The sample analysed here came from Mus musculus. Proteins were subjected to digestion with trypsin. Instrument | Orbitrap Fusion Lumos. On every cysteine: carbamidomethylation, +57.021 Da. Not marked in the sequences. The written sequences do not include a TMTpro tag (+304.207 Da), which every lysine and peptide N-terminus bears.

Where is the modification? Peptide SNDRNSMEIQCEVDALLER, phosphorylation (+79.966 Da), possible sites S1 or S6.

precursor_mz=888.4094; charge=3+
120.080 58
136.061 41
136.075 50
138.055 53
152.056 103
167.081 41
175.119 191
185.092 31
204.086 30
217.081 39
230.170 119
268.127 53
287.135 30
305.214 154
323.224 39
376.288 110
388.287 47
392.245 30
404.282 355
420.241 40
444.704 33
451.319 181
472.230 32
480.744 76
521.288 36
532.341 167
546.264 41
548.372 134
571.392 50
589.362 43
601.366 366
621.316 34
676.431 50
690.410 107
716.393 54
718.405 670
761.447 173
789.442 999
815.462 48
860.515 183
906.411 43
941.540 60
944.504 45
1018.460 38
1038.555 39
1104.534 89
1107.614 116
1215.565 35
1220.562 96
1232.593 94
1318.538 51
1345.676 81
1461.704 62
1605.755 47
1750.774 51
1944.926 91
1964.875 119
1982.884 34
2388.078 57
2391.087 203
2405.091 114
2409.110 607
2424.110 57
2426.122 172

The ions b1 at 392.245 and b3 at 621.316 fit S6 and not S1. The peptide is SNDRNS[Phospho]MEIQCEVDALLER; the site is S6.

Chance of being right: 0.99
Interpreted peaks:
* 175.119 = y1 +R
* 601.366 = y5
* 716.393 = y6 +D
* 815.462 = y7 +V
* 944.504 = y8 +E
* 1104.534 = y9 +C
* 1232.593 = y10 +Q
* 1345.676 = y11 +I
* 1605.755 = y13 +ME
* 392.245 = b1 +S
* 621.316 = b3 +ND
* 1318.538 = b8
* 287.135 = y2-NH3
* 1215.565 = y10-NH3
* 1944.926 = y16-H3PO4
* 480.744 = b6-H3PO4++
* 546.264 = b7-H3PO4++
* 1220.562 = b8-H3PO4
* 1461.704 = b10-H3PO4
* 1750.774 = b12-H3PO4
* 1964.875 = b14-H3PO4
* 1018.460 = b15-H3PO4++
* 305.214 = cleaved tag